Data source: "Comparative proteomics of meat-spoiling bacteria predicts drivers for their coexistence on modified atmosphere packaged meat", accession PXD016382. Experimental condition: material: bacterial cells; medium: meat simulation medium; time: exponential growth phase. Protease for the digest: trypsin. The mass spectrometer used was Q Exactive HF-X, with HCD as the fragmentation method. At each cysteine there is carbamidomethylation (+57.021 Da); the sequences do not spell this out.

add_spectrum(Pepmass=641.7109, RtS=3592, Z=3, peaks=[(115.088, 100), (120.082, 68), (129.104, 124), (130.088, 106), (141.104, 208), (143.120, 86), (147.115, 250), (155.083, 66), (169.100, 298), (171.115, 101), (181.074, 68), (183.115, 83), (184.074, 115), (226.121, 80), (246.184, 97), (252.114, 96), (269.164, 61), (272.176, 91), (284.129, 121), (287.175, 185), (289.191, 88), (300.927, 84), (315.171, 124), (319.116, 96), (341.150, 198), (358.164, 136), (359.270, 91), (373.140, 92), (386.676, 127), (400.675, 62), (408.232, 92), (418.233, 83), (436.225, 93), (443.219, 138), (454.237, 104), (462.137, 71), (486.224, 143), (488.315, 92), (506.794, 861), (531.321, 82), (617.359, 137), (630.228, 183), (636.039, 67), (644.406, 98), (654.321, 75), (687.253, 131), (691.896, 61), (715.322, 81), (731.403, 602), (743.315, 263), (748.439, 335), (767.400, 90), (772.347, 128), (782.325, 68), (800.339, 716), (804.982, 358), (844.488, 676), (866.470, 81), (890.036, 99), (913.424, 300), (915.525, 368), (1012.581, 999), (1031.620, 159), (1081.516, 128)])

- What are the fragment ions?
  y1-H2O = 129.10, y1-NH3 = 130.09, y1 = 147.12, b3-H2O = 184.07, a4 = 287.18, y3 = 289.19, b4 = 315.17, y4 = 418.23, internal PDVAA = 454.24, y5 = 531.32, prec-NH3(3+) = 636.04, y6 = 644.41, y13(2+) = 691.90, y14(2+) = 748.44, y15(2+) = 804.98, y8 = 844.49, y17(2+) = 890.04, y9 = 915.53

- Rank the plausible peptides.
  {"GSGLILRPDVAAELIEAAK": 0.99}

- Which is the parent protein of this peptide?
  tRNA-dihydrouridine synthase (MX635_12340, A0AAW8RCL1, Carnobacterium divergens), residues 116 to 134 (not unique: other genes encoding it, 1).

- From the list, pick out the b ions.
  b4.